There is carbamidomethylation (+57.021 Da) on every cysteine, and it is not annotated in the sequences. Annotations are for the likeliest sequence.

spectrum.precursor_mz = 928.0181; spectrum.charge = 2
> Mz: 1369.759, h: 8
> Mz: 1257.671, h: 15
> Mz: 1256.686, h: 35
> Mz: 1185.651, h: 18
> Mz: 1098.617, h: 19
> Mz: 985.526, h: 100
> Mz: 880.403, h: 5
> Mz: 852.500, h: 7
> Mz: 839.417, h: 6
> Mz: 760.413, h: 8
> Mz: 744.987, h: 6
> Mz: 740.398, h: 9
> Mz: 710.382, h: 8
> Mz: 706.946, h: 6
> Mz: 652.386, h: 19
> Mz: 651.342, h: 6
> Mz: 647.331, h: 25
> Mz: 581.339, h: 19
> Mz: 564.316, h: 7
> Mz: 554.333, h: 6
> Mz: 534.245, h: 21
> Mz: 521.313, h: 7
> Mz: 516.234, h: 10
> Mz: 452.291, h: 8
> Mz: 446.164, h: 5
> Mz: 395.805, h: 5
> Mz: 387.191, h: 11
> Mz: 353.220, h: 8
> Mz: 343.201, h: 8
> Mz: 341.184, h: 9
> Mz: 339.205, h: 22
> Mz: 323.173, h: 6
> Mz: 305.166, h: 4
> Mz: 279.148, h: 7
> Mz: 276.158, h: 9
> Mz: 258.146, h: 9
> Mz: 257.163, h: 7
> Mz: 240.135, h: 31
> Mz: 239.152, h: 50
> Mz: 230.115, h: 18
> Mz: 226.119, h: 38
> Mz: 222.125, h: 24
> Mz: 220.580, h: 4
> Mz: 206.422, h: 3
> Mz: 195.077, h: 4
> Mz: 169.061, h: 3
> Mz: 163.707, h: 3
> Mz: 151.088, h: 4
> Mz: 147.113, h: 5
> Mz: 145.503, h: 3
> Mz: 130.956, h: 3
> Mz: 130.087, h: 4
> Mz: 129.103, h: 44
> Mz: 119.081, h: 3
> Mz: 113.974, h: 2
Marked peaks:
y1 +K: 147.113
y2 +E: 276.158
y4 +EE: 534.245
y5 +I: 647.331
y6 +I: 760.413
y8 +PQ: 985.526
y9 +L: 1098.617
y10 +S: 1185.651
y11 +A: 1256.686
y12 +L: 1369.759
b2 +QK: 257.163
y1-18: 129.103
y1-17: 130.087
y2-18: 258.146
y3-18: 387.191
y4-18: 516.234
b2-18: 239.152
b2-17: 240.135
b3-17: 341.184
b5-18: 581.339
b6-18: 652.386
b7-17: 740.398
b8-18: 852.500
int(PQ): 226.119
int(TQ): 230.115
int(LPQ): 339.205
int(TQL): 343.201
int(LPQI): 452.291
int(PQIIEE): 710.382
Best match: QKTQLASLPQIIEEEK (99%)
PTMs: none
Formula: C81H139N21O28
Calculated monoisotopic mass: 1854.0098 Da
Precursor error: +6.4 ppm
Intensity explained: 79%
Backbone bonds with an ion: 11 of 15
From protein: DNA replication ATP-dependent helicase/nuclease DNA2 (DNA2, P51530)
Location: 376-391
Observed mass: 1854.022 Da
Residues whose order the peaks leave open: Q1-K2, T3-Q4, P9-Q10

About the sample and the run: The material is from Homo sapiens. Enzyme: trypsin. Fragmentation by HCD.